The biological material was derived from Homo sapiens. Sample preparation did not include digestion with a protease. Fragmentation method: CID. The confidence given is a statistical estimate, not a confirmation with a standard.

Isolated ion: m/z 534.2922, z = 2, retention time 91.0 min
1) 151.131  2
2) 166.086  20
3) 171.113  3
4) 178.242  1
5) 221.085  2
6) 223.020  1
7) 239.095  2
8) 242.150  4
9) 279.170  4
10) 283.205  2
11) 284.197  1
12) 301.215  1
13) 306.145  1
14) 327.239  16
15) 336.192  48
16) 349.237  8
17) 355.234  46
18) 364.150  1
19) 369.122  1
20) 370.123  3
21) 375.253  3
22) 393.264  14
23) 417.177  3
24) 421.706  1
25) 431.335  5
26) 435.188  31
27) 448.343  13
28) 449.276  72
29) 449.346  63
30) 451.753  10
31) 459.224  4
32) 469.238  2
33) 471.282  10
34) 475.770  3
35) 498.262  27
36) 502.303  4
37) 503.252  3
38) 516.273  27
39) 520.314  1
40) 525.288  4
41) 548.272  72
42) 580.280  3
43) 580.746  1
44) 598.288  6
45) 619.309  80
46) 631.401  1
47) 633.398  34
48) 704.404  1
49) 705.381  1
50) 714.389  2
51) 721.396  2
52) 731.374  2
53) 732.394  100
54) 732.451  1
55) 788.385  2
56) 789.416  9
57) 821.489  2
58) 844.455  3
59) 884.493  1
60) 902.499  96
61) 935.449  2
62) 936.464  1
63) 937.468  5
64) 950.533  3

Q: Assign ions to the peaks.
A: 166.086 -> y1, 171.113 -> internal IG, 242.150 -> internal AIG, 279.170 -> y2, 284.197 -> internal IGL, 306.145 -> b3, 336.192 -> y3, 355.234 -> internal IAIG, 417.177 -> b4-H2O, 435.188 -> b4, 449.276 -> y4, 520.314 -> y5, 525.288 -> precursor-H2O^2+, 548.272 -> b5, 619.309 -> b6, 633.398 -> y6, 704.404 -> a7, 714.389 -> b7-H2O, 732.394 -> b7, 789.416 -> b8, 884.493 -> b9-H2O, 902.499 -> b9

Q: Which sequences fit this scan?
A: YAAEIAIGLF
Probability: 99%